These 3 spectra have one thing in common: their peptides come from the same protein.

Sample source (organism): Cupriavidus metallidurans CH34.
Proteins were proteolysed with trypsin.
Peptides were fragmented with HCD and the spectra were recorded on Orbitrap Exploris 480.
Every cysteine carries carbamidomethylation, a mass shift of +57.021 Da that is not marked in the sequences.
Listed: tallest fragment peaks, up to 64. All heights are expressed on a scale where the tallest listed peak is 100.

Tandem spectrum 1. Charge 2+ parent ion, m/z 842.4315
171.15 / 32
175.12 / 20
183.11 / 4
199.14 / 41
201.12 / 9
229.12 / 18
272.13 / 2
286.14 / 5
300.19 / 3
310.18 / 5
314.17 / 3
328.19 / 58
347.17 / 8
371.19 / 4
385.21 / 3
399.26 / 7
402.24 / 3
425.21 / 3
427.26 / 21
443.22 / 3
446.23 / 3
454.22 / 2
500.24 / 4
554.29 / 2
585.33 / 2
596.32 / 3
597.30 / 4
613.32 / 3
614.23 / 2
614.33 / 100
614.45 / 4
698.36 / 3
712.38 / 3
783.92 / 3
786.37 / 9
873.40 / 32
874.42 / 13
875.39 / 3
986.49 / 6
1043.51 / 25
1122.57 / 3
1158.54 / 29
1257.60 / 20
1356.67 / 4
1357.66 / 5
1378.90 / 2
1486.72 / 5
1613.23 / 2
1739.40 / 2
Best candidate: VVEVVDGISGDPAVGDR
Confidence in the match: 99%
Annotation: [(171.15, "a2"), (175.12, "y1"), (183.11, "internal-IS-H2O"), (199.14, "b2"), (201.12, "internal-IS"), (229.12, "internal-VE"), (272.13, "internal-VDG"), (286.14, "internal-DGI"), (300.19, "a3"), (310.18, "b3-H2O"), (328.19, "b3"), (347.17, "y3"), (371.19, "internal-VVDG"), (385.21, "internal-VDGI"), (399.26, "a4"), (427.26, "b4"), (446.23, "y4"), (597.30, "y6-NH3"), (614.33, "y6"), (786.37, "y8"), (873.40, "y9"), (986.49, "y10"), (1043.51, "y11"), (1158.54, "y12"), (1257.60, "y13"), (1356.67, "y14"), (1357.66, "y14 isotope")]

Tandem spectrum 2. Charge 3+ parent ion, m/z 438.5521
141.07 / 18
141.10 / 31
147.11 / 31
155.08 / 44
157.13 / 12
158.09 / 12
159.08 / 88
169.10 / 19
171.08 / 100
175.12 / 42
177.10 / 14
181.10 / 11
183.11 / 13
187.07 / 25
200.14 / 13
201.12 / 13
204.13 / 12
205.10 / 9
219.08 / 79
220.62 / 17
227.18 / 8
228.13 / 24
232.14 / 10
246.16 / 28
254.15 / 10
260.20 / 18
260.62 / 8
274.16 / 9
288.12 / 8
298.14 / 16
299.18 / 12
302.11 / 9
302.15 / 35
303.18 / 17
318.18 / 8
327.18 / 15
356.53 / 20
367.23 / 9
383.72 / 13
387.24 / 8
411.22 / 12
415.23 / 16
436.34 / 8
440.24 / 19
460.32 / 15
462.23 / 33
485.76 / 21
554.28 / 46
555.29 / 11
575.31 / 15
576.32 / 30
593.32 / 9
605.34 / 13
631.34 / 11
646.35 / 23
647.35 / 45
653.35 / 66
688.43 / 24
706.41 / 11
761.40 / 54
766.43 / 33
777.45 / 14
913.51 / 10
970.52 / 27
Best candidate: DMPGFIVNHAGR
Confidence in the match: 99%
Annotation: [(158.09, "y1-NH3"), (175.12, "y1"), (219.08, "a2"), (220.62, "y4 2+"), (232.14, "y2"), (302.15, "internal-PGF"), (303.18, "y3"), (327.18, "y6 2+"), (356.53, "y10 3+"), (383.72, "y7 2+"), (415.23, "internal-PGFI"), (440.24, "y4"), (485.76, "y9 2+"), (554.28, "y5"), (653.35, "y6"), (766.43, "y7"), (913.51, "y8"), (970.52, "y9")]

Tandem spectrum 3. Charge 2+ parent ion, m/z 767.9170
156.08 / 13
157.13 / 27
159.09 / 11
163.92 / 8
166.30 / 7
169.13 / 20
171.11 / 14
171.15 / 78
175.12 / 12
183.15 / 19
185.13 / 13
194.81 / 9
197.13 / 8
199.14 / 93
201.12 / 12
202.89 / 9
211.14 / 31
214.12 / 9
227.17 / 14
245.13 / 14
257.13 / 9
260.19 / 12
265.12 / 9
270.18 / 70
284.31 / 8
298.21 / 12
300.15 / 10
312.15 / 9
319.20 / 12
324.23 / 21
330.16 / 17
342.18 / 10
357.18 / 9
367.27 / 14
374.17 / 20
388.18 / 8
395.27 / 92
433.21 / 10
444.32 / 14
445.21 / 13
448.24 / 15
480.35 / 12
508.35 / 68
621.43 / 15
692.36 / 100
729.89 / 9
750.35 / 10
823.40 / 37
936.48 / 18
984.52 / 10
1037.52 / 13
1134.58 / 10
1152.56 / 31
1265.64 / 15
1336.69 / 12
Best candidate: VVAIDTLMPFEATK
Confidence in the match: 90%
Annotation: [(157.13, "internal-AI-CO"), (171.11, "internal-VA"), (171.15, "a2"), (185.13, "internal-AI"), (199.14, "b2"), (245.13, "internal-PF"), (270.18, "b3"), (312.15, "internal-IDT-H2O"), (319.20, "y3"), (330.16, "internal-IDT"), (342.18, "internal-LMP"), (374.17, "internal-PFE"), (445.21, "internal-PFEA"), (448.24, "y4"), (692.36, "y6"), (823.40, "y7"), (936.48, "y8"), (1037.52, "y9"), (1152.56, "y10"), (1265.64, "y11"), (1336.69, "y12")]

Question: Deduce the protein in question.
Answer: 3-hydroxybutyryl-CoA dehydrogenase (paaH, Q1LPR6).

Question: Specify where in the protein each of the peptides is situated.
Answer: VVEVVDGISGDPAVGDR (153-169), DMPGFIVNHAGR (186-197), VVAIDTLMPFEATK (366-379).

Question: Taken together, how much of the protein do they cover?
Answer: 8% (43 of 507 residues).